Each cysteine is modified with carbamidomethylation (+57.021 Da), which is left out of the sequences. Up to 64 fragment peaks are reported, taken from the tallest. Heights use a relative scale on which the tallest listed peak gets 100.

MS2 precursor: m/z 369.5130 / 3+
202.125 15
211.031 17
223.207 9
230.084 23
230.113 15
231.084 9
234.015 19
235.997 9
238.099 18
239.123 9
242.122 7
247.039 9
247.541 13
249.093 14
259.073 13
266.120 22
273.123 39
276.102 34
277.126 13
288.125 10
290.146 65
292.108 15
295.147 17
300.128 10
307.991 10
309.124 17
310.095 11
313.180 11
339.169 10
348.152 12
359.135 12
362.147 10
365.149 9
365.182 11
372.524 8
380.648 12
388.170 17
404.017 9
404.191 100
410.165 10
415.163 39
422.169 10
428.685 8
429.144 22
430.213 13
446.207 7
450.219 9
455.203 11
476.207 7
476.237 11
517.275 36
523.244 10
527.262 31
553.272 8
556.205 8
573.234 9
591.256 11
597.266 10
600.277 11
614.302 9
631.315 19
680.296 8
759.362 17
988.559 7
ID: VTM[Oxidation]QNLNDR, 0.99
Theoretical neutral mass: 1105.5186 Da; Mass error: -1.3 ppm; Matched intensity: 29%; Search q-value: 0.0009; Precursor neutral mass: 1105.517 Da; Order not fixed by the main ion series: V1-M3, D8-R9
Peak annotations:
273.123 → y2-NH3
290.146 → y2
348.152 → b3
404.191 → y3
517.275 → y4
573.234 → b5-NH3
631.315 → y5
759.362 → y6

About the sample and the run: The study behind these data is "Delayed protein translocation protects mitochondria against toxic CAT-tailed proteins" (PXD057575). Sample origin: Saccharomyces cerevisiae. Conditions of this sample: material: cells; treatment: GFP-Trap pull-down of NS-mtGFP; medium: SLac-Ura with 0.5% galactose; time: 20 h growth; extract: on-bead tryptic digest. The proteins had been digested by trypsin. Instrument | impact II. Note that fragments of known charge are reported as if singly charged.